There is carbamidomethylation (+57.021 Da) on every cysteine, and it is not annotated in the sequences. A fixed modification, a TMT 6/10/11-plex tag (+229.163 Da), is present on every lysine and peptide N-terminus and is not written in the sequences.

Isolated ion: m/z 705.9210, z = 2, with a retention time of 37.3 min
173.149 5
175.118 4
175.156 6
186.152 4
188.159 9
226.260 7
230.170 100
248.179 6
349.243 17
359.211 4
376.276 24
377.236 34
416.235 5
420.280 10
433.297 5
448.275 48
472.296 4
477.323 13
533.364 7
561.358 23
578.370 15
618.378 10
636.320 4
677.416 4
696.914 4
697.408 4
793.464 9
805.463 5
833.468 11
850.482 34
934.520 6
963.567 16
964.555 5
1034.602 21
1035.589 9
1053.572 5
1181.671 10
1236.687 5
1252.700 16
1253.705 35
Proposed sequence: FAIGSQTTK, probability 0.99
PTMs: only the fixed ones
Theoretical neutral mass: 1409.8284 Da
Source protein: PEST proteolytic signal-containing nuclear protein (PCNP, Q8WW12)
Protein's organism: Homo sapiens
Peptide ends: one end was not made by the enzyme
Stretches of unproven order: S5-Q6
Annotated peaks: whole tag = 230.170; a1 = 349.243; y1 = 376.276; b1 = 377.236; a2 = 420.280; b2 = 448.275; y2 = 477.323; a3 = 533.364; b3 = 561.358; y3 = 578.370; b4 = 618.378; p-H2O(2+) = 696.914; p-NH3(2+) = 697.408; y5 = 793.464; b6 = 833.468; y6 = 850.482; b7 = 934.520; y7 = 963.567; y8 = 1034.602

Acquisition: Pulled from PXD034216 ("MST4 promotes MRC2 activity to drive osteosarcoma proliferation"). The sample originates from Homo sapiens. Experimental condition: strain: SaOS-2; material: osteosarcoma cells; tmt mix: MST4 overexpression and empty vector control, three replicates each. Digested with trypsin. Instrument: Orbitrap Fusion; fragmentation: HCD.